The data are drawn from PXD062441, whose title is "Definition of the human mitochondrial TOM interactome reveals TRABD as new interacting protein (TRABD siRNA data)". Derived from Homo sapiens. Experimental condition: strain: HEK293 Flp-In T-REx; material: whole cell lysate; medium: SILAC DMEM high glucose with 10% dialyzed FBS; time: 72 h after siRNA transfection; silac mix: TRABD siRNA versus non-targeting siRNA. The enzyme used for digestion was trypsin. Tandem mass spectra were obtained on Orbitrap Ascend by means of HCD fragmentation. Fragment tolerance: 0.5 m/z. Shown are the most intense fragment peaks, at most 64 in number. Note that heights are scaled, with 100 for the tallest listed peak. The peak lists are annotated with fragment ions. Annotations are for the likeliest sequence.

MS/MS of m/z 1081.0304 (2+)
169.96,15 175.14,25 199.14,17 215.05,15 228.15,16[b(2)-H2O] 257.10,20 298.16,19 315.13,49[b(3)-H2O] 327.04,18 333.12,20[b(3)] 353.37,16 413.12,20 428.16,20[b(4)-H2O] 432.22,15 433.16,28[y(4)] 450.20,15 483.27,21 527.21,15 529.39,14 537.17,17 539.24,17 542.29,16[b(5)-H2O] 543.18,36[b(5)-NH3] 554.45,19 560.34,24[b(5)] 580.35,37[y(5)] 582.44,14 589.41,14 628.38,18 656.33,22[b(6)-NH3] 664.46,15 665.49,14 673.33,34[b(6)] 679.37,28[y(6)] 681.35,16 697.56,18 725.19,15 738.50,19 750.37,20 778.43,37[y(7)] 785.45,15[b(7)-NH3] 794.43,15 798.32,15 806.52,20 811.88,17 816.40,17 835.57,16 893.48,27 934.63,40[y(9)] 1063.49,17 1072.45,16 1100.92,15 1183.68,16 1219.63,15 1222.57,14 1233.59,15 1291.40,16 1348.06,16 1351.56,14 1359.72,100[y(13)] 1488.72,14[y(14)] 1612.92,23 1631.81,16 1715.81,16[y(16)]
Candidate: (+57.02)-GMSLNLEPDNVGVVVFGNDK - tentative, 40%; else GM(+57.02)SLNLEPDNVGVVVFGNDK - speculative, 35%; else anything else - speculative, 25%